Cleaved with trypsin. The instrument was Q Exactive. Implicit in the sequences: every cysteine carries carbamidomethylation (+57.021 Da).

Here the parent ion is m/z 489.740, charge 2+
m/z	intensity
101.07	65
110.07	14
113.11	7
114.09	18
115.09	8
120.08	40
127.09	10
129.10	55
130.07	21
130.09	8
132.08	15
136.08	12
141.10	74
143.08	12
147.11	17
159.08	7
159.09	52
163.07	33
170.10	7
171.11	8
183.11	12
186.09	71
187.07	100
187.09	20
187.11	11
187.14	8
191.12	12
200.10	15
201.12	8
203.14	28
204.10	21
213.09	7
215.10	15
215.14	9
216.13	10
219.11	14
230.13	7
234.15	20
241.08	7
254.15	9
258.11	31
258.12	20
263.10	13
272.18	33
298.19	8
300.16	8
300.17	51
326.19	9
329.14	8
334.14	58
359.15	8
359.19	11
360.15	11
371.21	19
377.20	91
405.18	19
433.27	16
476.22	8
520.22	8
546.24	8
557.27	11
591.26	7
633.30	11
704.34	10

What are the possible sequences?
LWAFDAAQG
Certainty: 0.99

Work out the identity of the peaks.
m/z 101.07: Imm-Q
m/z 120.08: Imm-F
m/z 159.09: Imm-W
m/z 186.09: y2-H2O
m/z 187.07: y2-NH3
m/z 204.10: y2
m/z 258.11: y3-NH3
m/z 272.18: a2
m/z 300.17: b2
m/z 329.14: y4-NH3
m/z 334.14: int(AFD)
m/z 371.21: b3
m/z 405.18: int(AFDA)
m/z 520.22: int(WAFD)
m/z 633.30: b5
m/z 704.34: b6

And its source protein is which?
Inter-alpha-trypsin inhibitor (P04365), residues 78 to 86; number of other genes with the same peptide: 1.

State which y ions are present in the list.
y2.

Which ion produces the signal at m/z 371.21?
The signal at m/z 371.21 corresponds to b3, namely the first 3 residues (LWA), charge 1+.